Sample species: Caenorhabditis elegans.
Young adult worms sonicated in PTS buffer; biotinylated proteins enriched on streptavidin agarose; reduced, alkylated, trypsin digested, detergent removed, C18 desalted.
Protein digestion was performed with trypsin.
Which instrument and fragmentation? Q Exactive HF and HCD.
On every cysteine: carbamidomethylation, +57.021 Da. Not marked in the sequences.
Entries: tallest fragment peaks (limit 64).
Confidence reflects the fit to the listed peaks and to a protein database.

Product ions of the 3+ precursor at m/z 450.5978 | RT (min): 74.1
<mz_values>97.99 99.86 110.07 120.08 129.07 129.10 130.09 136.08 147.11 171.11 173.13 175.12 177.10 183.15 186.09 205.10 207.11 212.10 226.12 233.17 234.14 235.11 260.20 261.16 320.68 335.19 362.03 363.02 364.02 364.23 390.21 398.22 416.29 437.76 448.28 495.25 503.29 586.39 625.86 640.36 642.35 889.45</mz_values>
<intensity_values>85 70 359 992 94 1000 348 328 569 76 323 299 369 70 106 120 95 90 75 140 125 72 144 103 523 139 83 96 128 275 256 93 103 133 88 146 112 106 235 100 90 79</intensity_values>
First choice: VKREELFITSK
Confidence: high
Modifications: none
Error: +0.1 ppm
Explained intensity: 41%
Bonds covered: 6 of 10
Order not shown by the fragments: K2-E5, L6-F7
Interpreted peaks: imm. F = 120.08; y1-H2O = 129.10; y1-NH3 = 130.09; y1 = 147.11; y2 = 234.14; y3 = 335.19; y4 = 448.28; y10^2+ = 625.86; b5 = 642.35